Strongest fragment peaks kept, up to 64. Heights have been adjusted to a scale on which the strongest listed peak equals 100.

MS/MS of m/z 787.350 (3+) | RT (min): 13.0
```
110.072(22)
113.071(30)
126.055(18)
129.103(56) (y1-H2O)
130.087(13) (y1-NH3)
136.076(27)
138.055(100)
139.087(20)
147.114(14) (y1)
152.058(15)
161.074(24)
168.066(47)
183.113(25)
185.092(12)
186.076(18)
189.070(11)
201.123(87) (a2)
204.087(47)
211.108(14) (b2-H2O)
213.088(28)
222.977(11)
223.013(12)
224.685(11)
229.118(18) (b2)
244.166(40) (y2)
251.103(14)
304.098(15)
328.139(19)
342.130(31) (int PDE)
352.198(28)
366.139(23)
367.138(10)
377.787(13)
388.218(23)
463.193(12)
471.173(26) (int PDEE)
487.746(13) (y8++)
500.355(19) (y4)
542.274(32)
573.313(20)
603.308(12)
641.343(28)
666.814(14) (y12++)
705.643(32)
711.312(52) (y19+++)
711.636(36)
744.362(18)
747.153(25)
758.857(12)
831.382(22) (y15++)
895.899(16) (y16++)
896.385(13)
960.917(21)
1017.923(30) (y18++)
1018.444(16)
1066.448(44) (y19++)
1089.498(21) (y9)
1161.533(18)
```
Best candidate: EVPDEEAEETAADEDDDKKPK
Probability: 99%
Formula: C96H150N24O45
Calculated monoisotopic mass: 2359.0187 Da
Matched intensity: 37%
Backbone bonds with an ion: 10 of 20
Residues whose order the peaks leave open: E1-V2, D4-E5, A7-E9, T10-A12, E14-D17

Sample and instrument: The protein sample was treated with trypsin for digestion. Recorded with HCD fragmentation (instrument: Q Exactive).